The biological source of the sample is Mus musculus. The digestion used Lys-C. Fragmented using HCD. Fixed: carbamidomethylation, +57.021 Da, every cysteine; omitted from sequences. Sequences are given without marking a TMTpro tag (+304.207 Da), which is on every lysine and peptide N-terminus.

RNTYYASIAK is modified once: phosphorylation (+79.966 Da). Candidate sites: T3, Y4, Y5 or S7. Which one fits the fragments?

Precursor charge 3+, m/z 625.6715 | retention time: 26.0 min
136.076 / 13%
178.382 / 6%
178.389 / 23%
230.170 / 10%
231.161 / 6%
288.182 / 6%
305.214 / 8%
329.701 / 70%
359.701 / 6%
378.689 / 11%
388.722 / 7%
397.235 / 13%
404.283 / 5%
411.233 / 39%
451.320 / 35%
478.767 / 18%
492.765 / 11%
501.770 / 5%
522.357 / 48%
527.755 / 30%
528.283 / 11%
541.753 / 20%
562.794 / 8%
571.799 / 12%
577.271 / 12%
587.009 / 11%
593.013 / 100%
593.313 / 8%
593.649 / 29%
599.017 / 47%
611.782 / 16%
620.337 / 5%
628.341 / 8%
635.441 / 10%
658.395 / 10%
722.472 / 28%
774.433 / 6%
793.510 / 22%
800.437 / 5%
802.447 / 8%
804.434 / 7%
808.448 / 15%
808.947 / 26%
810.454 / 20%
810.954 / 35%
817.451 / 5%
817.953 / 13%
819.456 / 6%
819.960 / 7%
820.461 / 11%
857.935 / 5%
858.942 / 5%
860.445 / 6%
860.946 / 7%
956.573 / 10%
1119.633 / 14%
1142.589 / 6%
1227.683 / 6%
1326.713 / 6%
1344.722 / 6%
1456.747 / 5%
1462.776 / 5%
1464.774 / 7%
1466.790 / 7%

T3 fits b3^2 at 378.689 and y7 at 1119.633; the alternative, Y4, fails to. b3^2 at 378.689, y6 at 956.573 and y7 at 1119.633 can be matched with the modification on T3, but not with it on Y5. b5^2 at 541.753, y4 at 722.472 and y5 at 793.510: consistent with T3, not with S7. Assigned site T3: RNT(+79.97)YYASIAK.

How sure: confident
Identified fragments: 593.013 (prec-H3PO4^3) | 329.701 (b3-H3PO4^2) | 522.357 (y2) | 411.233 (b4-H3PO4^2) | 451.320 (y1) | 722.472 (y4) | 793.510 (y5) | 541.753 (b5^2) | 611.782 (b7-H2O^2) | 1119.633 (y7) | 136.076 (Imm-Y) | 571.799 (b7-H3PO4^2) | 577.271 (b6^2) | 492.765 (b5-H3PO4^2) | 378.689 (b3^2) | 528.283 (b6-H3PO4^2) | 635.441 (y3) | 956.573 (y6) | 658.395 (b3-H3PO4) | 305.214 (cleaved tag) | 628.341 (b8-H3PO4^2) | 1326.713 (b9-H3PO4) | 288.182 (b2^2) | 1142.589 (b7-H3PO4) | 231.161 (b1^2)